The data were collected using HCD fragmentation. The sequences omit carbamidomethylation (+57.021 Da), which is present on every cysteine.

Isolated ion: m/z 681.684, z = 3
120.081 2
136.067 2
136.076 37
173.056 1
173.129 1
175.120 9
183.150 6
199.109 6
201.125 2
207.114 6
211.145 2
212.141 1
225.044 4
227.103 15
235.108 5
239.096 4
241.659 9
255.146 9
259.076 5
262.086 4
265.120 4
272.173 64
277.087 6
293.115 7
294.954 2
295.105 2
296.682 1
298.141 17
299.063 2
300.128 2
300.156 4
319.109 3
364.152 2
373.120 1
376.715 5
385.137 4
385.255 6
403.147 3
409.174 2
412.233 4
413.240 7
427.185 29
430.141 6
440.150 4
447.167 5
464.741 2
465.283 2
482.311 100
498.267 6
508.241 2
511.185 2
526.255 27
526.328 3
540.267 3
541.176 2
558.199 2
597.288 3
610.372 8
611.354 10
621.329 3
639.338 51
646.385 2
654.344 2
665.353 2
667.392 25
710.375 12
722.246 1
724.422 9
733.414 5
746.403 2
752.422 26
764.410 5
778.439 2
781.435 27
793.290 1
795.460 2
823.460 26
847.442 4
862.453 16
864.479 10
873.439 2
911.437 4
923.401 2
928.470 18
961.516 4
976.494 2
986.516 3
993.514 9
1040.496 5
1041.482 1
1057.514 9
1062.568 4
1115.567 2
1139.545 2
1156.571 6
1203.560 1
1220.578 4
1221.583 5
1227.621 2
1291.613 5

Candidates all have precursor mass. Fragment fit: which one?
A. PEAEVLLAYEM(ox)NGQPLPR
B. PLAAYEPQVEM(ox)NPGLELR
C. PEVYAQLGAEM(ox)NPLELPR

The answer is PEAEVLLAYEM(ox)NGQPLPR, option A. The number of matched b and y ions is 22 for A, 2 for B and 5 for C.

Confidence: firm, 99%
Assigned peaks: {"imm(Y)": 136.08, "y1": 175.12, "int PL-CO": 183.15, "a2": 199.11, "int AY-CO": 207.11, "int PL": 211.15, "b2": 227.10, "int AY": 235.11, "y4^2+": 241.66, "y2-NH3": 255.15, "int EM(ox)-H2O": 259.08, "int M(ox)N": 262.09, "int YE-CO": 265.12, "y2": 272.17, "int EM(ox)": 277.09, "int YE": 293.12, "b3": 298.14, "int AEV": 300.16, "int M(ox)NG": 319.11, "int AYE": 364.15, "y3": 385.26, "b4-H2O": 409.17, "int AEVL": 413.24, "b4": 427.19, "int YEM(ox)": 440.15, "int M(ox)NGQ": 447.17, "y8^2+": 464.74, "y4-NH3": 465.28, "y4": 482.31, "b5-H2O": 508.24, "int AYEM(ox)": 511.19, "b5": 526.26, "y5": 610.37, "b6-H2O": 621.33, "b6": 639.34, "y6": 667.39, "a7": 724.42, "b7": 752.42, "y7-NH3": 764.41, "y7": 781.44, "a8": 795.46, "b8": 823.46, "y8-NH3": 911.44, "y8": 928.47, "b9": 986.52, "y9-CH4SO": 993.51, "y9-NH3": 1040.50, "y9": 1057.51, "b10": 1115.57, "y10-NH3": 1203.56, "y10": 1220.58, "y10 13C": 1221.58, "y11-CH4SO": 1227.62, "y11": 1291.61}